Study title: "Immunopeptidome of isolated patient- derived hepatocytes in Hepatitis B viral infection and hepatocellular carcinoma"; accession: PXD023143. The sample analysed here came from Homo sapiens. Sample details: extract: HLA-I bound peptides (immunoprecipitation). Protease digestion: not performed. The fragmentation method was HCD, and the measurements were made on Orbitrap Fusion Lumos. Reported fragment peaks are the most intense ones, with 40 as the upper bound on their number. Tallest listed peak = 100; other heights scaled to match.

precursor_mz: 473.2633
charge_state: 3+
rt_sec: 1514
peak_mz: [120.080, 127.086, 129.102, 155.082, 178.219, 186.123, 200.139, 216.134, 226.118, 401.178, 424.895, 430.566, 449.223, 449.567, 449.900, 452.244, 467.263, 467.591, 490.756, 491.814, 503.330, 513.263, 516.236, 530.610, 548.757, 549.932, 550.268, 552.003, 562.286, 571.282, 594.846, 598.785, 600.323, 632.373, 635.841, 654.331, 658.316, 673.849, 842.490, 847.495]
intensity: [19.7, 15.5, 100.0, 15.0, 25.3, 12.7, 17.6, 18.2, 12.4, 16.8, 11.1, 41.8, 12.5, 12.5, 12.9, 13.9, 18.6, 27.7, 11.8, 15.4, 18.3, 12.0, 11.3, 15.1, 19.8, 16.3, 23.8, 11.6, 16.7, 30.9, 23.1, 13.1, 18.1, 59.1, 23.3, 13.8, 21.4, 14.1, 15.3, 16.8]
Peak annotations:
503.33,y4
632.37,y5 +E
847.50,y7 +SK
401.18,b3 +RED
571.28,b5 +AV
658.32,b6 +S
129.10,y1-H2O
449.22,b8-H2O(2+)
467.26,precursor-H2O(3+)
467.59,precursor-NH3(3+)
What it could be:
  REDAVSKEVTRK [probable]
Molecular formula: C58H104N20O21
Monoisotopic mass: 1416.7685 Da
Cleavages seen: 5 of 11
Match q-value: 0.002
Protein's organism: Homo sapiens
Precursor neutral mass: 1416.768 Da